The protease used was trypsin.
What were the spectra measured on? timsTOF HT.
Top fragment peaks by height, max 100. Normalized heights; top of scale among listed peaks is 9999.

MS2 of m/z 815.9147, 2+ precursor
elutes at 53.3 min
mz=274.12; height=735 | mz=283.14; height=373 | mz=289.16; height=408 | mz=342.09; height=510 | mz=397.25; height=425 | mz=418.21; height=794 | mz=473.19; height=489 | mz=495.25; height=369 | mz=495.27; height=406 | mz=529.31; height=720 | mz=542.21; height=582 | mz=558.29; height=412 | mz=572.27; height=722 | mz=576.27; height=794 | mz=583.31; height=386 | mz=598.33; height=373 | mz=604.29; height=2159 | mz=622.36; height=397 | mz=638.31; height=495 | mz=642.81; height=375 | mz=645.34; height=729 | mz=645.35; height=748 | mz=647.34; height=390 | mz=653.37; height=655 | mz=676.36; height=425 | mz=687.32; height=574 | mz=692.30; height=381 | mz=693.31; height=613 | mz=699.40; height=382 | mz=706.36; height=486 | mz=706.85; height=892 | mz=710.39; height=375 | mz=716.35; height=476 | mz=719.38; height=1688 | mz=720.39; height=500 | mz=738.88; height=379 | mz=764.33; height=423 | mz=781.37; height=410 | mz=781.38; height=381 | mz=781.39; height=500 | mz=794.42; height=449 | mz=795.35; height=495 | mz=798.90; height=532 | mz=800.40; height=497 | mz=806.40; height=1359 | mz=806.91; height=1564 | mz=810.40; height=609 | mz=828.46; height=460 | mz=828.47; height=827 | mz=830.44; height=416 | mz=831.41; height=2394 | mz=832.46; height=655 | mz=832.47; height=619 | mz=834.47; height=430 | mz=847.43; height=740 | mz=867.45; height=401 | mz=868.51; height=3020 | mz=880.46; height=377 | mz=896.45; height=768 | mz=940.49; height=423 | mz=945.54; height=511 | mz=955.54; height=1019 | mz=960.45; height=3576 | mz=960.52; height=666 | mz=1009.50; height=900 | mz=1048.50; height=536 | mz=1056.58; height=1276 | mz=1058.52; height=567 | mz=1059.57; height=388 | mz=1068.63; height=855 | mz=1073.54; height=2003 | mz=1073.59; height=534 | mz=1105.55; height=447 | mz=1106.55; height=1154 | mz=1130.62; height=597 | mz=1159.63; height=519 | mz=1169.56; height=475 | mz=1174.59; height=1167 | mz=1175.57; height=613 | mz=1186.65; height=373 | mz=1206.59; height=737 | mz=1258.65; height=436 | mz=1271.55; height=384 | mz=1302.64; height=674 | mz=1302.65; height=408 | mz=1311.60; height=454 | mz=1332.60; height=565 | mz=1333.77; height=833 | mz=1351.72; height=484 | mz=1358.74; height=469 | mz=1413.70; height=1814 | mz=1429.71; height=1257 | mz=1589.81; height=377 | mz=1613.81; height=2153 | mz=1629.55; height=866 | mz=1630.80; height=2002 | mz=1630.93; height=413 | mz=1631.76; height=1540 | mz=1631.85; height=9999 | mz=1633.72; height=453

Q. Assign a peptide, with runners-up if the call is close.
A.
* SLQQTIENIWENR [99%]

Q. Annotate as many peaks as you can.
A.
ion	m/z
y2	289.16
y3	418.21
b5	558.29
y4	604.29
y10-H2O 2+	642.81
b6-H2O	653.37
y11-H2O 2+	706.85
b7	800.40
precursor-H2O 2+	806.91
y6	831.41
b8-H2O	896.45
y7	960.45
y8	1073.54
y9	1174.59
y10	1302.64
y11-NH3	1413.70

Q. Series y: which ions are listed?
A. y2, y3, y4, y6, y7, y8, y9 and y10.